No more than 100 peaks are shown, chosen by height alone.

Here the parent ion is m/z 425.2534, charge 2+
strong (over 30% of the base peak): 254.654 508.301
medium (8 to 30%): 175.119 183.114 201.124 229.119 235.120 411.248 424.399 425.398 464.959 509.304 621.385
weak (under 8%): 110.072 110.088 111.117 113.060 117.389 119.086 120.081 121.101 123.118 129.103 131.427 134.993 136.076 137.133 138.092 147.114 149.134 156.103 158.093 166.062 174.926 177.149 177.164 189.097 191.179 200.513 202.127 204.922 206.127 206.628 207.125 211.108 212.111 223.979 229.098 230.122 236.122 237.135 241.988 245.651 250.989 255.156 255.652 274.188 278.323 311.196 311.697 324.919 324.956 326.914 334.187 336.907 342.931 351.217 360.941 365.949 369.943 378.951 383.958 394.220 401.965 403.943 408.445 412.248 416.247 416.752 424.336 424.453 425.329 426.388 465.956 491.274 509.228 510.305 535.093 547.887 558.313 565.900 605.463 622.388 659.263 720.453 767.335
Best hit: EVIPHVR
Estimated confidence: 0.99
Modified residues: none
Monoisotopic mass: 848.4868 Da
Error: +6.4 ppm
Share of listed intensity explained: 71%
Backbone bonds with an ion: 6 of 6
Precursor neutral mass: 848.492 Da
Identified fragments: 175.12 y1 +R, 274.19 y2 +V, 411.25 y3 +H, 508.30 y4 +P, 254.65 y4(2+), 621.39 y5 +I, 311.20 y5(2+), 720.45 y6 +V, 229.12 b2 +EV, 158.09 y1-NH3, 394.22 y3-NH3, 491.27 y4-NH3, 211.11 b2-H2O, 201.12 a2, 416.25 prec-H2O(2+), 207.13 int. PH-CO, 235.12 int. PH, 237.14 int. HV, 334.19 int. PHV, 110.07 imm. H, 202.13 a2 isotope, 212.11 b2-H2O isotope, 230.12 b2 isotope, 236.12 int. PH isotope, 255.16 y4(2+) isotope, 311.70 y5(2+) isotope, 412.25 y3 isotope, 416.75 prec-H2O(2+) isotope, 509.30 y4 isotope, 510.31 y4 2nd isotope, 622.39 y5 isotope

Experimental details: Sample organism: Homo sapiens. Proteins were cut into peptides with trypsin. Ion dissociation was performed by HCD.